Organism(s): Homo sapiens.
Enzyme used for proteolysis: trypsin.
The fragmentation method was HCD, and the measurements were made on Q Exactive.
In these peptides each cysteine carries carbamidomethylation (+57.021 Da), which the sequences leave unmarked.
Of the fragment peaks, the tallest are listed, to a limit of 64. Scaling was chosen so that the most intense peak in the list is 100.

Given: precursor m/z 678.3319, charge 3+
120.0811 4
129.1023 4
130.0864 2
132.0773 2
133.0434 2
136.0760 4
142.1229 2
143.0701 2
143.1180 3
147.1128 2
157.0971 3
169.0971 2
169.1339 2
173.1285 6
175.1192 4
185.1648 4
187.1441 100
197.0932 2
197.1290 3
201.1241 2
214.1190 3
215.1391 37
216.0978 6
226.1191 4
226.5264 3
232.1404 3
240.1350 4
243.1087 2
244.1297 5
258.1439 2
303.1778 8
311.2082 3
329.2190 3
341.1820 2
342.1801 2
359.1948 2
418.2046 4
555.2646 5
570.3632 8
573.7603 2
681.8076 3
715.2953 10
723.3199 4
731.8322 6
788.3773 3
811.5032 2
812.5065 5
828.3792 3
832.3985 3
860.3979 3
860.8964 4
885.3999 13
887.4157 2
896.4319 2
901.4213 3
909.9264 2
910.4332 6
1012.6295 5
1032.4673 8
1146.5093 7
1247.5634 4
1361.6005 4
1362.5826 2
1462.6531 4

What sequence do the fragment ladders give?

The precursor ion (m/z 678.3319, charge 3+) has a neutral mass of 2031.974 Da.

y series read C-terminus first; origin at water plus a proton (19.018):
y1 175.1192: +156.1014 = R
y2 232.1404: +57.0212 = G
y3 303.1778: +71.0374 = A
y4 418.2046: +115.0268 = D
y5 555.2646: +137.0600 = H
y6 715.2953: +160.0307 = C(+57.02)
y7 828.3792: +113.0839 = L/I
y8 885.3999: +57.0207 = G
y9 1032.4673: +147.0674 = F
y10 1146.5093: +114.0420 = N
y11 1247.5634: +101.0541 = T
y12 1361.6005: +114.0371 = N
y13 1462.6531: +101.0526 = T
Interval from the last y ion to the full peptide (MH+): 570.33 = an unresolved gap

Together the steps give <570.33>TNTNFGLCHDAGR, with each open stretch written as its mass. Any L could be I.

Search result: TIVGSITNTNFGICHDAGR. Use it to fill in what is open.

- TIVGSI: calculated 570.338, observed 570.33
The whole peptide comes to 2031.980 Da, against 2031.974 measured.

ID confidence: 99%
Peaks accounted for:
120.0811 → Imm-F
129.1023 → VG-CO internal
133.0434 → Imm-C(cam)
157.0971 → VG internal
173.1285 → SI-CO internal
175.1192 → y1
187.1441 → a2
197.1290 → b2-H2O
201.1241 → SI internal
215.1391 → b2
216.0978 → TN internal
226.1191 → VGS-H2O internal
232.1404 → y2
240.1350 → GSI-H2O internal
244.1297 → VGS internal
258.1439 → GSI internal
303.1778 → y3
359.1948 → GSIT internal
418.2046 → y4
555.2646 → y5
573.7603 → y10++
715.2953 → y6
723.3199 → y13-NH3++
731.8322 → y13++
788.3773 → y14++
828.3792 → y7
860.3979 → y16++
860.8964 → y16++ isotope
885.3999 → y8
909.9264 → y17++
1032.4673 → y9
1146.5093 → y10
1247.5634 → y11
1361.6005 → y12
1462.6531 → y13